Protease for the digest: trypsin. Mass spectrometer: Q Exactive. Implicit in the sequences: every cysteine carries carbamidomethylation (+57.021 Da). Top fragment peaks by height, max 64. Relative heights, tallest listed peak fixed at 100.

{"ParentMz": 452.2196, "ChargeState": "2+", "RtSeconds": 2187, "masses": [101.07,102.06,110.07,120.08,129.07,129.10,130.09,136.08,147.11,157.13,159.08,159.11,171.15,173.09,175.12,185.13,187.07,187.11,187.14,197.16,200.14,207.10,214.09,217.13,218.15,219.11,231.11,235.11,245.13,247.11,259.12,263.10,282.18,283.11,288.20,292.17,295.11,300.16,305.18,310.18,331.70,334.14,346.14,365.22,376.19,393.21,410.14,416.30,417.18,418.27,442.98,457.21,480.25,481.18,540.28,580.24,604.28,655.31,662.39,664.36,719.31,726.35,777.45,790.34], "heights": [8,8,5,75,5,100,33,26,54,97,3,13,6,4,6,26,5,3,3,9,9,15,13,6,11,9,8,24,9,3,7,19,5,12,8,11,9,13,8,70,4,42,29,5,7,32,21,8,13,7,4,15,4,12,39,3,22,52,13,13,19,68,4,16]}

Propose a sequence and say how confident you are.
LADFM[+15.9949]YK
Confidence: firm

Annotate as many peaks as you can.
y(1)-H2O 129.10
a(2) 157.13
imm. F 120.08
y(2) 310.18
y(6)-CH4SO 726.35
y(1) 147.11
y(5)-CH4SO 655.31
int. ADF 334.14
y(4)-CH4SO 540.28
y(1)-NH3 130.09
y(3)-CH4SO 393.21
b(2) 185.13
imm. Y 136.08
y(4) 604.28
int. DFM[+15.9949] 410.14
y(5) 719.31
y(6) 790.34
y(3) 457.21
b(3) 300.16
int. ADFM[+15.9949] 481.18
y(2)-H2O 292.17

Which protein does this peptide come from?
Putative 2-oxoacid-flavodoxin fused oxidoreductase:conserved protein 4Fe-4S cluster binding protein (ydbK, A0A0B7GX55, Treponema phagedenis), residues 1137 to 1143; the same sequence is also encoded elsewhere (other genes: 2).

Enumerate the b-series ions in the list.
b2 and b3.

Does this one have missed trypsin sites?
Missed sites: 0.